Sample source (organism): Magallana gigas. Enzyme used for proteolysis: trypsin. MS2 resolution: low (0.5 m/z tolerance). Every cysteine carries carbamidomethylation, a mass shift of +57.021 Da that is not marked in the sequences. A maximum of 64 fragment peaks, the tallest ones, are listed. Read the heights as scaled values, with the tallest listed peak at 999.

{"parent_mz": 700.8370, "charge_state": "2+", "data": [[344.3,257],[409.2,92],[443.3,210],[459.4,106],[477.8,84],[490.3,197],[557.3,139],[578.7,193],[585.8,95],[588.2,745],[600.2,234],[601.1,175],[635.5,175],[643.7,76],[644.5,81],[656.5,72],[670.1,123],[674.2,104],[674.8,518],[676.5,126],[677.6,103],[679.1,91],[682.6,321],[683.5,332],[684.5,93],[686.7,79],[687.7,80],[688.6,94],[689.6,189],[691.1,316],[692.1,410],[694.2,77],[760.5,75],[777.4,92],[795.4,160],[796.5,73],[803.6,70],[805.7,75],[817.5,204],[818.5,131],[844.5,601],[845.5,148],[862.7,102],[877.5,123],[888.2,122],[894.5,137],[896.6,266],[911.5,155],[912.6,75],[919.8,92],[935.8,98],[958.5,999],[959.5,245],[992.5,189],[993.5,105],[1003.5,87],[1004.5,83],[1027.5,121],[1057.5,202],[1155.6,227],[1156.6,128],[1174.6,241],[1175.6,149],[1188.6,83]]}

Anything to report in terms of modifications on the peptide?
The answer is no.

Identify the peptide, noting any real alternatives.
DDLVNPAWVEDK [0.99]

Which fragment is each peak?
344.3 is b3+ | 443.3 is b4+ | 490.3 is y4+ | 557.3 is b5+ | 643.7 is y11++ | 676.5 is y5+ | 692.1 is prec-H2O++ | 844.5 is y7+ | 845.5 is y7+ iso1 | 894.5 is b8-NH3+ | 911.5 is b8+ | 912.6 is b8+ iso1 | 958.5 is y8+ | 959.5 is y8+ iso1 | 992.5 is b9-H2O+ | 1057.5 is y9+

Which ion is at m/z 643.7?
The identity of the m/z 643.7 peak is y11++: the last 11 residues (DLVNPAWVEDK), charge 2+.